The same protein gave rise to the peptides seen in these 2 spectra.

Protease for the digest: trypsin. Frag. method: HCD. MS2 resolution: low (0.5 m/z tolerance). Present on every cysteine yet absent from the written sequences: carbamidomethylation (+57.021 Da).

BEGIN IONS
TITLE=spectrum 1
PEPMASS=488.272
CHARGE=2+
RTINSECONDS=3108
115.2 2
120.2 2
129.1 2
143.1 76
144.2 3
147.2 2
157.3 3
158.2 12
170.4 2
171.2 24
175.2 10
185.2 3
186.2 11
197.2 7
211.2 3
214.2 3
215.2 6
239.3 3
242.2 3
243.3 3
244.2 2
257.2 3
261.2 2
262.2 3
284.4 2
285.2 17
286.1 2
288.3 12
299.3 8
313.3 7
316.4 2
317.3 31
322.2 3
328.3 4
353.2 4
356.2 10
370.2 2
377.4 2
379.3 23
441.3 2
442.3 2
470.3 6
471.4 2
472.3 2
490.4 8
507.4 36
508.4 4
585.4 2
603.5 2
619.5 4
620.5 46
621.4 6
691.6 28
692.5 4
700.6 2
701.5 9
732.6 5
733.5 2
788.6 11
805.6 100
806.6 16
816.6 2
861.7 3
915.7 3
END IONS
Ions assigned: Imm-F (120.2) | a2 (143.1) | y1-17 (158.2) | b2 (171.2) | y1 (175.2) | a3 (257.2) | b3 (285.2) | y2 (322.2) | a4 (328.3) | b4 (356.2) | y3 (379.3) | a5 (441.3) | y4-17 (490.4) | y4 (507.4) | y4 isotope (508.4) | y5-17 (603.5) | y5 (620.5) | y5 isotope (621.4) | y6 (691.6) | y6 isotope (692.5) | y7-17 (788.6) | y7 (805.6) | y7 isotope (806.6)
Proposed peptide: AVNALQGFR
Confidence: 0.99

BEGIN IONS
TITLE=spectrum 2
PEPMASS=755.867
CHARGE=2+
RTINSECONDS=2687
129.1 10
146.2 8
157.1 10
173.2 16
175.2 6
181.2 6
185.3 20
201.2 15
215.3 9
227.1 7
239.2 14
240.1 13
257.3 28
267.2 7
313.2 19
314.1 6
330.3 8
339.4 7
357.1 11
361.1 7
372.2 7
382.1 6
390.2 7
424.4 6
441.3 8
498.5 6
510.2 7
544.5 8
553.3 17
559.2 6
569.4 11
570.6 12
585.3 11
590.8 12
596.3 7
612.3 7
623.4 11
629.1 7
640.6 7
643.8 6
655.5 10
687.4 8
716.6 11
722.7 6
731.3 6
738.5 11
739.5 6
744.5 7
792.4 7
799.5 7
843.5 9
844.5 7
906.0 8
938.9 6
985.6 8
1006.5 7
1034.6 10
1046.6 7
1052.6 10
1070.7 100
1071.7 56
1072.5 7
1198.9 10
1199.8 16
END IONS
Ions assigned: a2 or y1-18 (157.1) | y1 (175.2) | b2 (185.3) | y2-17 (215.3) | b3 (313.2) | y4 (390.2) | b4-17 (424.4) | b4 (441.3) | y5 (553.3) | y6 (716.6) | y9-18 (1052.6) | y9 (1070.7) | y9 isotope (1071.7) | y10 (1198.9)
Proposed peptide: AIQQPEQYYGTGR
Confidence: 0.99

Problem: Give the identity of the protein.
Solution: Small ribosomal subunit protein uS9 (rpsI, Q9RXY0).

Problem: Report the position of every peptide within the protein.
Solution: AIQQPEQYYGTGR (2-14), AVNALQGFR (48-56).

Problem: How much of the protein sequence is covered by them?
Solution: Out of 133 residues, 22; that is 17%.